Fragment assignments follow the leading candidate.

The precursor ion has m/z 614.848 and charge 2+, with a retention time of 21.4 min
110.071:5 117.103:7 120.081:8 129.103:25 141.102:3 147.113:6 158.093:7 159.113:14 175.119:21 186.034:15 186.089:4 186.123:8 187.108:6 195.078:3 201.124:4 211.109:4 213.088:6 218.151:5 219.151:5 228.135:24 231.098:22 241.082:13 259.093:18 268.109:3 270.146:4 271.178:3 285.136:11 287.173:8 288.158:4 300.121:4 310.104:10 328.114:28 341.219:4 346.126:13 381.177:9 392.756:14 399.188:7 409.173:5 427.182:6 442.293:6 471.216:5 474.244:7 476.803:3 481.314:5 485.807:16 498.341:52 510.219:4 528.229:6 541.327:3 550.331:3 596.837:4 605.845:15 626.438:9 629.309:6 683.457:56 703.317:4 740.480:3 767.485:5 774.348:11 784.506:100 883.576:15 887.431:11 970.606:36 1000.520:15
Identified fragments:
- y1-17, 158.09
- internal SV-28, 159.11
- y1, 175.12
- internal GK, 186.12
- internal SV, 187.11
- internal VT, 201.12
- a2, 231.10
- b2-18, 241.08
- b2, 259.09
- internal SVT-18, 270.15
- y2-17, 271.18
- internal TGK, 287.17
- internal SVT, 288.16
- b3-18, 328.11
- b3, 346.13
- y7^2, 392.76
- b4-18, 427.18
- y8^2, 442.29
- y9-18^2, 476.80
- y4-17, 481.31
- y9^2, 485.81
- y4, 498.34
- b5-18, 528.23
- y10-18^2, 541.33
- y10^2, 550.33
- parent-18^2, 605.85
- y5, 626.44
- y6, 683.46
- y7-17, 767.49
- y7, 784.51
- y8, 883.58
- y9, 970.61
Best candidate: EESVTGKPLLR (firm, 99%)
Modifications: none; Formula: C53H93N15O18; Calculated mass: 1227.6823 Da; Bonds covered: 8 of 10; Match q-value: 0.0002; Neutral mass: 1227.681 Da; Residues whose order the peaks leave open: P8-L10

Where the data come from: Peptides were produced with trypsin as the protease. Precursor fragmentation: HCD.